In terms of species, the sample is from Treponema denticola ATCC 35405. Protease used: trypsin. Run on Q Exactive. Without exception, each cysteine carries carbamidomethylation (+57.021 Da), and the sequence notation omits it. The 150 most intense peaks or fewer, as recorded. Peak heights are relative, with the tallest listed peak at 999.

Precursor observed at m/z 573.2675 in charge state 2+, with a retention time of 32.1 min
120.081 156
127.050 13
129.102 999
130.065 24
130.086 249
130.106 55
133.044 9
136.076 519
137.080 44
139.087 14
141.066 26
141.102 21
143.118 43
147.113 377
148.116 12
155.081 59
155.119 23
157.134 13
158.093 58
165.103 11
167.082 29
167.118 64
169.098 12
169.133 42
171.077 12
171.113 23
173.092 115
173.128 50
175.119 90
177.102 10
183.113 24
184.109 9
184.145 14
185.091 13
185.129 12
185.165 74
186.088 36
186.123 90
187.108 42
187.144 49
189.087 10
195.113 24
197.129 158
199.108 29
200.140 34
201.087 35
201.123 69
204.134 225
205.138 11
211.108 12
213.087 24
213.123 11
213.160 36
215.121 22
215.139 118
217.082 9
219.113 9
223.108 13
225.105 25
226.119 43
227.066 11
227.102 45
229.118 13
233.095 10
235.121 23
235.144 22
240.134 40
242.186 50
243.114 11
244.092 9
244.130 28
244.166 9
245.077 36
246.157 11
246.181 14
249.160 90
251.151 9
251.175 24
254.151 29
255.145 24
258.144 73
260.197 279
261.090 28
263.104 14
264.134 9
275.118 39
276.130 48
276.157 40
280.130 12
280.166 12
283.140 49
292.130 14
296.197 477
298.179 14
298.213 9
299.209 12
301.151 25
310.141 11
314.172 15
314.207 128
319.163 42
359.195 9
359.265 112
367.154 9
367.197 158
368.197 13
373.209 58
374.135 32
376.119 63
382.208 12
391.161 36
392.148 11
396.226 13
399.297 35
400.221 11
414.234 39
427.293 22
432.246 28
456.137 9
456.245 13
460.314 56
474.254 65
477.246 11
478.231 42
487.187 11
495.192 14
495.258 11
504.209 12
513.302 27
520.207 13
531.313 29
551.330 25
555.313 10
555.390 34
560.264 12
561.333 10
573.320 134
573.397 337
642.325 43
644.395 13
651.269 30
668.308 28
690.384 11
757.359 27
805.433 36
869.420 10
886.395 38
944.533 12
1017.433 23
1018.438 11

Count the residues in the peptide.
The peptide is 9 residues long.

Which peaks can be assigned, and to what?
120.081 (imm(F)); 129.102 (y1-18); 130.086 (y1-17); 130.106 (y1-18+i); 136.076 (imm(Y)); 137.080 (imm(Y)+i); 147.113 (y1); 148.116 (y1+i); 186.123 (y2-18); 187.108 (y2-17); 204.134 (y2); 205.138 (y2+i); 243.114 (b2-17); 367.197 (y3); 368.197 (y3+i); 374.135 (internal-EDF-18); 376.119 (internal-MED); 391.161 (internal-DFQ); 392.148 (internal-EDF); 477.246 (y4-18); 478.231 (y4-17); 487.187 (b4-17); 495.258 (y4); 504.209 (b4); 520.207 (internal-EDFQ); 642.325 (y5); 757.359 (y6); 886.395 (y7); 1017.433 (y8); 1018.438 (y8+i)

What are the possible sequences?
KMEDFQYGK (near certain)

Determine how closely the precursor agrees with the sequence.
Since the calculated m/z is 573.2684, the error works out to -1.6 ppm.

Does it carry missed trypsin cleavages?
Missed cleavage count: 1; located after K1.

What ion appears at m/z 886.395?
That peak, m/z 886.395, is y7: the last 7 residues (EDFQYGK), charge 1+.

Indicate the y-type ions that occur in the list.
y1, y2, y3, y4, y5, y6, y7 and y8.